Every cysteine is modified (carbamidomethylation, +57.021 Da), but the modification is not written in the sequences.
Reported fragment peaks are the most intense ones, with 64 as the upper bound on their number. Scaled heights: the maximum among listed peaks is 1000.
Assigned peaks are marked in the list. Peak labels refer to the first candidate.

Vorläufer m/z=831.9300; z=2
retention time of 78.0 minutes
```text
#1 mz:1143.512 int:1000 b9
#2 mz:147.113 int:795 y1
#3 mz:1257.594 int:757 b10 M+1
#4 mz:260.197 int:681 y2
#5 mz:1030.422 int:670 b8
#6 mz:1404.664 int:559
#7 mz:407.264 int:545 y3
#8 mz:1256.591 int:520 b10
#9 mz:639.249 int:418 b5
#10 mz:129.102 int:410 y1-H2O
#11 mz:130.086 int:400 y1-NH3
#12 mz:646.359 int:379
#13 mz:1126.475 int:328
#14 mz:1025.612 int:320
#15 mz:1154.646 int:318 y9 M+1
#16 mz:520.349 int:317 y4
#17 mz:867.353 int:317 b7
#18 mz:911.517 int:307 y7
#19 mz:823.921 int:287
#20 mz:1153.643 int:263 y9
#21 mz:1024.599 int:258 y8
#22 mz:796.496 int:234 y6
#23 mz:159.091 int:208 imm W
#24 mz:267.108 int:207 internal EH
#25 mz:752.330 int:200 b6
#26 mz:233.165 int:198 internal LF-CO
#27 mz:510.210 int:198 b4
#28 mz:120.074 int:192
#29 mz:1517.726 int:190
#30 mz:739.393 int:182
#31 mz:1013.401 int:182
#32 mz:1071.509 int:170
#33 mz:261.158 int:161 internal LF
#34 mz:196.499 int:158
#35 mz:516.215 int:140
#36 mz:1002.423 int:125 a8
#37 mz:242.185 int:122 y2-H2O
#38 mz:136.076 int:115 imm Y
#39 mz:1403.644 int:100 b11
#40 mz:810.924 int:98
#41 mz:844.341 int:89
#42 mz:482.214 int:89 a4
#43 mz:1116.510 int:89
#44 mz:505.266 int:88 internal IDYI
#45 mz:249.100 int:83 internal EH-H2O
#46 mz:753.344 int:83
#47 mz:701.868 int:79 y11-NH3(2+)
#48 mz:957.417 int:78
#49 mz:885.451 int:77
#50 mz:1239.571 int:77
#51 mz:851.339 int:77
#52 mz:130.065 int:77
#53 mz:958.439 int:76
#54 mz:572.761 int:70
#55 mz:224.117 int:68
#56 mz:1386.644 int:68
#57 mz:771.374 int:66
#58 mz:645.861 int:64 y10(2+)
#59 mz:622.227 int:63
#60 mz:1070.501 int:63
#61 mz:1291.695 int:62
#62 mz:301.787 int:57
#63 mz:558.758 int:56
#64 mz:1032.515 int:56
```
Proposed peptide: WGEHEIDYILFIK, very high, 99%
Mods: none
Formula: C81H115N17O21
Precursor error: +0.1 ppm
Explained intensity: 69%
Bond coverage: 10 of 12
From protein: isopentenyl-diphosphate Delta-isomerase (SMACR_04800, A0A8S9A3L4)
Location: 173-185

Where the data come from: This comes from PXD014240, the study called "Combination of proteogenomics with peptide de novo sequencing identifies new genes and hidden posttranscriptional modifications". Sampled organism(s): Sordaria macrospora. The sample: strain: R19027 (wild type); genotype: wild type; genome: PRJNA391581; material: mycelium; time: 7 days; medium: BMM liquid medium; method: trypsin digestion, pH 8. Protease used: trypsin.